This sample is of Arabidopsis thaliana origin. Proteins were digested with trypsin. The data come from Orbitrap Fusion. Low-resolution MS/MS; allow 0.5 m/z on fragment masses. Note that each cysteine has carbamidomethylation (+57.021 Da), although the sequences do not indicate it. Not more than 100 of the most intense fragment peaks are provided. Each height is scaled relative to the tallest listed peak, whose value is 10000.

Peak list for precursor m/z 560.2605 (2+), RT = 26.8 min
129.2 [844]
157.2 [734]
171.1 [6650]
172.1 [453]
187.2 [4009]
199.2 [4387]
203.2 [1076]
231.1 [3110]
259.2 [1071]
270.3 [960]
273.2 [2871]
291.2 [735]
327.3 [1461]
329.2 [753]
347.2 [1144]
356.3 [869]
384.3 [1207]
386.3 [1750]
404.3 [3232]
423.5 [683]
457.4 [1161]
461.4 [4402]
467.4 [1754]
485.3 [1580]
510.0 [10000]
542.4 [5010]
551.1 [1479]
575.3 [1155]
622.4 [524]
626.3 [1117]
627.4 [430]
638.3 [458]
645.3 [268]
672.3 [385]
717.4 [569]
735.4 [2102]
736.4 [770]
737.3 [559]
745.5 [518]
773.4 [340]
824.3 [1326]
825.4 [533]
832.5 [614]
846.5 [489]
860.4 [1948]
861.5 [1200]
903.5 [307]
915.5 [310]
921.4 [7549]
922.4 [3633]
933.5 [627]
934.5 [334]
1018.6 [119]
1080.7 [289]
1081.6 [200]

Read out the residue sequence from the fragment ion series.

The precursor sits at m/z 560.2605 with charge 2+, so the neutral mass is 1118.506 Da.

y series, C-terminal end first, starting from the mass of water plus a proton (19.018):
y2 187.2: +168.2 = a gap (could be A + P, in either order)
y3 347.2: +160.0 = C(+57.02)
y5 622.4: +275.2 = a gap (could be C(+57.02) + D, or F + K/Q, or K/Q + M(+15.99), in either order)
y7 824.3: +201.9 = a gap (could be A + M, or D + S, or T + T, in either order)
y8 921.4: +97.1 = P
y9 1018.6: +97.2 = P
Subtract the last y ion from the whole peptide (MH+): 100.9 = T

b series read N-terminus first; origin at a proton (1.007):
b2 199.2: +198.2 = a gap (could be P + T, or V + V, in either order)
b? 645.3: +446.1 = a gap that this step does not resolve
b? 773.4: +128.1 = K/Q
b? 933.5: +160.1 = C(+57.02)
How far from the last b ion to MH+ minus water? 168.0 = a gap (could be A + P, in either order)

Joining the ladders at b 645.3 and y 622.4: 147.2 = F

These steps get as far as TPP<201.9>F(K/Q)C<168.2>, leaving the gaps open.

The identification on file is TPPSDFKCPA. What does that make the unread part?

SD weighs 202.059, for the gap of 201.9.
PA weighs 168.090, for the gap of 168.2.
Calculated mass 1118.507 Da; observed 1118.506 Da.

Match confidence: confident
Peak annotations:
- a2, 171.1
- y2, 187.2
- b2, 199.2
- y3-H2O, 329.2
- y3, 347.2
- y8++, 461.4
- b8++, 467.4
- y9++, 510.0
- precursor-H2O++, 551.1
- y5, 622.4
- b6, 645.3
- a7, 745.5
- b7, 773.4
- y7, 824.3
- y7 iso1, 825.4
- y8-H2O, 903.5
- b8-H2O, 915.5
- y8, 921.4
- y8 iso1, 922.4
- b8, 933.5
- b8 iso1, 934.5
- y9, 1018.6